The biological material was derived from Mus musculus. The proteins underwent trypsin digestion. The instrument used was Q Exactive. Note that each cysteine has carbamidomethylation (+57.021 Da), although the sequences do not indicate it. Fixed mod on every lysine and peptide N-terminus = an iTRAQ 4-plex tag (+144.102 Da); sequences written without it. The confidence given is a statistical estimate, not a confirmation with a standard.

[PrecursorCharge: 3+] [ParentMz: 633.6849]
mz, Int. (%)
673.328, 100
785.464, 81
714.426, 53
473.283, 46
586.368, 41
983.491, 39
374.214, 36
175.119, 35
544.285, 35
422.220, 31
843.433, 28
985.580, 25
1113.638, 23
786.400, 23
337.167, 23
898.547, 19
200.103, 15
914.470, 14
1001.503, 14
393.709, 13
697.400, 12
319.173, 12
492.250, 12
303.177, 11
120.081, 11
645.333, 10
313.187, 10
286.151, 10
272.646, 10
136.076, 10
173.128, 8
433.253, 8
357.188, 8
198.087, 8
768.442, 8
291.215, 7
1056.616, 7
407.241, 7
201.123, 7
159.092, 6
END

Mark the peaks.
- y1 +R, 175.119
- y2 +Q, 303.177
- y3 +A, 374.214
- y4 +V, 473.283
- y5 +L, 586.368
- y6 +Q, 714.426
- y7 +A, 785.464
- y8 +L, 898.547
- y9 +S, 985.580
- y10 +A, 1056.616
- y11 +G, 1113.638
- b2 +SS, 319.173
- b4 +PQ, 544.285
- b5 +E, 673.328
- b7 +LG, 843.433
- b8 +A, 914.470
- b9 +S, 1001.503
- y2-NH3, 286.151
- y3-NH3, 357.188
- y6-NH3, 697.400
- y7-NH3, 768.442
- b9-H2O, 983.491
- a5, 645.333
- internal SL-CO, 173.128
- internal AQ, 200.103
- internal SL, 201.123
- internal LAQ, 313.187

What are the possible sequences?
SSPQELGASLAQLVAQR
Chance of being right: 0.99
Not ruled out: none found

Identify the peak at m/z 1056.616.
m/z 1056.616 is identified as y10, representing the last 10 residues (ASLAQLVAQR), charge 1+.